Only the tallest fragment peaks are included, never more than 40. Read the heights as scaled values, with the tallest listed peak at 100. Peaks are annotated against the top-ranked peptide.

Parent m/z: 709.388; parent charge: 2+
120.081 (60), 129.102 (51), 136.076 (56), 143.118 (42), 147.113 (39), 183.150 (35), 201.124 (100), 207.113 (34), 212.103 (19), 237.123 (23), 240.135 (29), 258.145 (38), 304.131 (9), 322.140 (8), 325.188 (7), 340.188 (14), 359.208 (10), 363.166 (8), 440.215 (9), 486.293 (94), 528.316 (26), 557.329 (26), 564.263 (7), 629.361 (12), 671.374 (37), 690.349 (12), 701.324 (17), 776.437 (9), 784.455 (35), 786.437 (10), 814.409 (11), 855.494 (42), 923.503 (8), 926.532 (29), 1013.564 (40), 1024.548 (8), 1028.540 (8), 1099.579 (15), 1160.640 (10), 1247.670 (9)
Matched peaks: y1+ = 147.113, y4+ = 486.293, y5+ = 557.329, y6+ = 671.374, y7+ = 784.455, y8+ = 855.494, y9+ = 926.532, y10+ = 1013.564, y11+ = 1160.640, y12+ = 1247.670, b3+ = 258.145, y1-H2O+ = 129.102, b3-H2O+ = 240.135, a2+ = 143.118, int LS = 201.124, int SFS-H2O = 304.131, int SFS = 322.140, int PIE = 340.188, immonium F = 120.081
Peptide candidates:
1) GLSFSAALNAPIEK [0.99]
Explained intensity: 67%
Bond coverage: 10 of 13
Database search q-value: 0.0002
Cleavage: one end was not made by the enzyme
Order not shown by the fragments: G1-L2, P11-E13

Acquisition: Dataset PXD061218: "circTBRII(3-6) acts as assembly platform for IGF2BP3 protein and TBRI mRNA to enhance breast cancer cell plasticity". Organism: Homo sapiens. Cleaved with trypsin. Spectra were acquired by HCD fragmentation; the instrument was Orbitrap Exploris 480.